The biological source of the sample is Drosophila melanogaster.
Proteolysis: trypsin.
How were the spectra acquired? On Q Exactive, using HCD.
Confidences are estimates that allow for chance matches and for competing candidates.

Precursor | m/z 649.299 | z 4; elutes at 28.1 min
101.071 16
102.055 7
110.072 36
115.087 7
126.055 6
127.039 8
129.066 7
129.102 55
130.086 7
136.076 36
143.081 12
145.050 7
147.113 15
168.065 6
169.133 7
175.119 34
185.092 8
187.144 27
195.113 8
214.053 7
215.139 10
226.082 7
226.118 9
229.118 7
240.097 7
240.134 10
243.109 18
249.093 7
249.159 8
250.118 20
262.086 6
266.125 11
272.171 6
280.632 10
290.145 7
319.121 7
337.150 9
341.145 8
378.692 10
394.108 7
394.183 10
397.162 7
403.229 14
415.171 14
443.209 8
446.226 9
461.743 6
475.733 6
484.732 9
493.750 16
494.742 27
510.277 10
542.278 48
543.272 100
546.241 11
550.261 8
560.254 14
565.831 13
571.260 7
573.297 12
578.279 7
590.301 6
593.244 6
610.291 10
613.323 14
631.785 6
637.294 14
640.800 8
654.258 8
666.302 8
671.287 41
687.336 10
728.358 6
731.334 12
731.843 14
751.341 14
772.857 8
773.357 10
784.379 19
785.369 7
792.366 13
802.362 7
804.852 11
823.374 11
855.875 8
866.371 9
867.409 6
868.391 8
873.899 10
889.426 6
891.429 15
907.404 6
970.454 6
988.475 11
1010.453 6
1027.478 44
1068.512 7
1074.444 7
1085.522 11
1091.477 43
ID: NYHQQLTTM(ox)NQKPQDNSM(ox)IDR [0.99]
Modified residues: oxidation on M9 and oxidation on M18
Calculated mass: 2593.1649 Da
Share of listed intensity explained: 43%
Backbone bonds with an ion: 15 of 20
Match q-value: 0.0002
Protein match: Cyclin-dependent kinase 9 (Cdk9, O17432)
Organism: Drosophila melanogaster
Observed mass: 2593.167 Da
Annotation:
101.071: Imm-Q
110.072: Imm-H
136.076: Imm-Y
175.119: y1
250.118: a2
290.145: y2
341.145: internal PQD
394.183: internal HQQ
397.162: b3-H2O
403.229: y3
415.171: b3
443.209: b7 2+
484.732: b8-H2O 2+
546.241: y9 2+
550.261: y4
573.297: y5-CH4SO
610.291: y10 2+
637.294: y5
654.258: b5-NH3
671.287: b5
687.336: y6-CH4SO
731.334: y12 2+
731.843: y12 2+ 13C
751.341: y6
772.857: y13-CH4SO 2+
773.357: y13-CH4SO 2+ 13C
784.379: b6
792.366: b13-NH3 2+
802.362: y7-CH4SO
804.852: y13 2+
866.371: y7
867.409: b7-H2O
868.391: b7-NH3
970.454: b16-H2O 2+
1027.478: y9-CH4SO
1074.444: y9-NH3
1091.477: y9